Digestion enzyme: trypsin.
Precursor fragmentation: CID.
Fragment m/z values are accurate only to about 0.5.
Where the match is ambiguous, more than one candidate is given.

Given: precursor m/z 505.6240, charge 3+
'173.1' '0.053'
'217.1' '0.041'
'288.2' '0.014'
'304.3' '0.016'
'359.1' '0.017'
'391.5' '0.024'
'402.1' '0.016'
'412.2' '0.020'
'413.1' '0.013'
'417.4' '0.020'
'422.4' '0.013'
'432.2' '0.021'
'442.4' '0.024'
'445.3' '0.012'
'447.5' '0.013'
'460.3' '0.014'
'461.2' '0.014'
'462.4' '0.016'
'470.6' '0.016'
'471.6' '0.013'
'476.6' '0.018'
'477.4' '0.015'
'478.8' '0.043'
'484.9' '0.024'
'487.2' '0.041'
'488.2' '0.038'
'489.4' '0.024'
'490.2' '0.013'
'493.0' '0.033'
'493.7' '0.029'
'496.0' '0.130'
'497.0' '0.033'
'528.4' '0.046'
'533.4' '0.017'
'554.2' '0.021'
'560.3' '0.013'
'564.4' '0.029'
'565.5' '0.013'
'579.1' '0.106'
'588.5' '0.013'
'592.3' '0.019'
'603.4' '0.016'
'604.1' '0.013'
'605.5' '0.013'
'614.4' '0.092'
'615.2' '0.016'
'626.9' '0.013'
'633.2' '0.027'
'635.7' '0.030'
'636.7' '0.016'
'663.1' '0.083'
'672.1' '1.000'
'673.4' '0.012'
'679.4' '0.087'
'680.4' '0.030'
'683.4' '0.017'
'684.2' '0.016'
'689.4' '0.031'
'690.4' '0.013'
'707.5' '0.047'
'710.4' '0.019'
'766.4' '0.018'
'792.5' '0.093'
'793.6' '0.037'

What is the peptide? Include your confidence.
  TADATVIVNVIKDR 99%

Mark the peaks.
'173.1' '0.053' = b2
'217.1' '0.041' = ?
'288.2' '0.014' = ?
'304.3' '0.016' = ?
'359.1' '0.017' = ?
'391.5' '0.024' = ?
'402.1' '0.016' = ?
'412.2' '0.020' = ?
'413.1' '0.013' = ?
'417.4' '0.020' = ?
'422.4' '0.013' = ?
'432.2' '0.021' = ?
'442.4' '0.024' = ?
'445.3' '0.012' = ?
'447.5' '0.013' = ?
'460.3' '0.014' = ?
'461.2' '0.014' = ?
'462.4' '0.016' = ?
'470.6' '0.016' = ?
'471.6' '0.013' = ?
'476.6' '0.018' = ?
'477.4' '0.015' = ?
'478.8' '0.043' = y8++
'484.9' '0.024' = ?
'487.2' '0.041' = ?
'488.2' '0.038' = ?
'489.4' '0.024' = ?
'490.2' '0.013' = ?
'493.0' '0.033' = b10++
'493.7' '0.029' = ?
'496.0' '0.130' = ?
'497.0' '0.033' = ?
'528.4' '0.046' = y9++
'533.4' '0.017' = ?
'554.2' '0.021' = ?
'560.3' '0.013' = ?
'564.4' '0.029' = ?
'565.5' '0.013' = ?
'579.1' '0.106' = y10++
'588.5' '0.013' = ?
'592.3' '0.019' = ?
'603.4' '0.016' = ?
'604.1' '0.013' = ?
'605.5' '0.013' = ?
'614.4' '0.092' = y11++
'615.2' '0.016' = ?
'626.9' '0.013' = ?
'633.2' '0.027' = ?
'635.7' '0.030' = ?
'636.7' '0.016' = ?
'663.1' '0.083' = y12-H2O++
'672.1' '1.000' = y12++
'673.4' '0.012' = ?
'679.4' '0.087' = ?
'680.4' '0.030' = ?
'683.4' '0.017' = ?
'684.2' '0.016' = ?
'689.4' '0.031' = ?
'690.4' '0.013' = ?
'707.5' '0.047' = y13++
'710.4' '0.019' = ?
'766.4' '0.018' = ?
'792.5' '0.093' = ?
'793.6' '0.037' = ?

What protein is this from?
Protocadherin Fat 4 (CGI_10011029, K1QB61), residues 2434 to 2447.

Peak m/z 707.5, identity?
mz=707.5; ion=y13++; description=the last 13 residues (ADATVIVNVIKDR), charge 2+

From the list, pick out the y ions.
y8, y9, y10, y11, y12 and y13.

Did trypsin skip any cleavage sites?
The number of missed sites is 1: after K12.